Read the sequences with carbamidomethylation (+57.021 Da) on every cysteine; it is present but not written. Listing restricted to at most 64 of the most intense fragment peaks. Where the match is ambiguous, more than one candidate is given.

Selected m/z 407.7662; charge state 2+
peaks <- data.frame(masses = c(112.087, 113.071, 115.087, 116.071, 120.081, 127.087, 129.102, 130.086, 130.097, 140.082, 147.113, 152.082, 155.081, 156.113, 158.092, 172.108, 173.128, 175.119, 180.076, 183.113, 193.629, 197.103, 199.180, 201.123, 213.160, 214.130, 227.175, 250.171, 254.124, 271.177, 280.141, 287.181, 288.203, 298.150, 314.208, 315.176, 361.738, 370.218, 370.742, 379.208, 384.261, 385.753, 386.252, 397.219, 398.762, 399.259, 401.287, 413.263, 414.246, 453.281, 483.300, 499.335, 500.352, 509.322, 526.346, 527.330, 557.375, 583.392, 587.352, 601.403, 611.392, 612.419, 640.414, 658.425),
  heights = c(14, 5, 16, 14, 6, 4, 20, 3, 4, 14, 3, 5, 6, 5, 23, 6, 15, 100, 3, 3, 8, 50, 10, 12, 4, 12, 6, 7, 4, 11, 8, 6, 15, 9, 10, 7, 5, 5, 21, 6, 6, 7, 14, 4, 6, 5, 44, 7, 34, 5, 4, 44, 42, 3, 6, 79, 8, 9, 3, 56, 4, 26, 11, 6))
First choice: GRTVLIR [firm]
Theoretical neutral mass: 813.5185 Da; Precursor mass error: -0.8 ppm; Bonds covered: 5 of 6; Precursor neutral mass: 813.518 Da; Residues the ladder does not order: G1-R2
Fragment annotation: y1 (175.12) | b5 (527.33) | y5 (601.40) | b2-NH3 (197.10) | y3 (401.29) | a5 (499.34) | y4 (500.35) | b4 (414.25) | a6 (612.42) | y1-NH3 (158.09) | y6-NH3 2+ (370.74) | y2 (288.20) | int. TV-CO (173.13) | a4 (386.25) | imm R-NH3 (112.09) | int. TV (201.12) | b2 (214.13) | y2-NH3 (271.18) | b6 (640.41) | int. LI-CO (199.18) | int. TVL (314.21) | b3-NH3 (298.15) | y5-H2O (583.39) | b3 (315.18) | int. LI (227.18) | precursor-H2O 2+ (398.76) | y3-NH3 (384.26) | a3 (287.18) | b4-NH3 (397.22) | int. VL (213.16) | b5-H2O (509.32) | int. TV-H2O (183.11)

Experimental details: Fragmentation type: HCD. No biological sample was used; the peptides were synthesised.